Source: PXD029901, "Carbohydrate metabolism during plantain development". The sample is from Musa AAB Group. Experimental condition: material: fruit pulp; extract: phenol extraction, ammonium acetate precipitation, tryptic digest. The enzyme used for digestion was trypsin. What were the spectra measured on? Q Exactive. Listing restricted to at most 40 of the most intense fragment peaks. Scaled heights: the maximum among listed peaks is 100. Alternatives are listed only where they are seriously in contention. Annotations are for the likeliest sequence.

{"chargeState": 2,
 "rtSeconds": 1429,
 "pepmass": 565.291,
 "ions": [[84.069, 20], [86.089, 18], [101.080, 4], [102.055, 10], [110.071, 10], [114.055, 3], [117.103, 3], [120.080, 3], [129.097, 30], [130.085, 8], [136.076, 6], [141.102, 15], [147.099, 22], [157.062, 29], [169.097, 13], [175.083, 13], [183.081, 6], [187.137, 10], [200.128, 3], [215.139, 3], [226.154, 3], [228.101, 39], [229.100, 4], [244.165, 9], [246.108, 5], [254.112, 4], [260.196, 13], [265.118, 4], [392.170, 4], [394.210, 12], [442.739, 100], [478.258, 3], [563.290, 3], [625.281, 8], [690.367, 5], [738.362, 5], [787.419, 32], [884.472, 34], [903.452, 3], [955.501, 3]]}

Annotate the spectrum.
102.055 immonium E; 130.085 y1-17; 141.102 internal AP-28; 157.062 b2-18; 169.097 internal AP; 246.108 b3; 260.196 y2; 394.210 y7^2; 442.739 y8^2; 478.258 y9^2; 625.281 internal PPTAEE; 690.367 y6; 787.419 y7; 884.472 y8; 955.501 y9

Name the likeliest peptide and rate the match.
#1 SSAPPTAEELK | secure, 99%

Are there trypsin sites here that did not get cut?
None.

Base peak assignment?
Ion y8^2 is the peak at m/z 442.739: the last 8 residues (PPTAEELK), charge 2+.